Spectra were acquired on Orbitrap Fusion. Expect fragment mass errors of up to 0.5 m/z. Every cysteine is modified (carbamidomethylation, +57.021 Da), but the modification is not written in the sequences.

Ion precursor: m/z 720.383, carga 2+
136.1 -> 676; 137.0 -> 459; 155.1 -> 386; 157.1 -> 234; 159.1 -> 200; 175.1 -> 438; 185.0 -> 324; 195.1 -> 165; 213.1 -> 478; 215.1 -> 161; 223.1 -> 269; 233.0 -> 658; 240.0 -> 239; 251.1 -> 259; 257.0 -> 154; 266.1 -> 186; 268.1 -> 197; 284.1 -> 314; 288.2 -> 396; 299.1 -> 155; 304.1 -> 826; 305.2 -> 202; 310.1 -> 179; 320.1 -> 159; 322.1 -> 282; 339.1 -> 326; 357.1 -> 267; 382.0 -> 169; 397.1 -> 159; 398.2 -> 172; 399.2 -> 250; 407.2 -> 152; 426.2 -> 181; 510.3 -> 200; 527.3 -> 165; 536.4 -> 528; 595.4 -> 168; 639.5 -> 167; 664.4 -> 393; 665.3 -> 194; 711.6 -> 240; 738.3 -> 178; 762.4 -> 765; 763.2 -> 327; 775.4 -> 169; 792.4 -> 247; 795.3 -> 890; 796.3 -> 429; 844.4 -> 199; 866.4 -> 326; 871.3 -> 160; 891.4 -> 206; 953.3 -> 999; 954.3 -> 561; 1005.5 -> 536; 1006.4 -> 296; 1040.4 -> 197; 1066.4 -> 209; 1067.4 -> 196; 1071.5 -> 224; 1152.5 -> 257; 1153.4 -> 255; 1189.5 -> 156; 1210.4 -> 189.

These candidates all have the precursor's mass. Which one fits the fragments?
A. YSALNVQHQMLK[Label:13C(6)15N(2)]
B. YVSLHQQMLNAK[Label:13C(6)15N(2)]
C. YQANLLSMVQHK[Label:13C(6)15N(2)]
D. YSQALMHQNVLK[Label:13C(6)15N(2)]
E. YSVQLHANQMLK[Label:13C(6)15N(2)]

The answer is YSALNVQHQMLK[Label:13C(6)15N(2)], option A. b and y ions matched: 13 for A, 2 for B, 2 for C, 5 for D and 8 for E.

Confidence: 99%
Assignments:
y1 +K[Label:13C(6)15N(2)]: 155.1
y2 +L: 268.1
y3 +M: 399.2
y4 +Q: 527.3
y5 +H: 664.4
y6 +Q: 792.4
y7 +V: 891.4
y8 +N: 1005.5
y10 +AL: 1189.5
y10^2+: 595.4
b2 +YS: 251.1
b3 +A: 322.1
y4-NH3: 510.3
y6-NH3: 775.4
b2-H2O: 233.0
b3-H2O: 304.1
a2: 223.1
a4: 407.2
parent-H2O^2+: 711.6
y5 13C: 665.3
y8 13C: 1006.4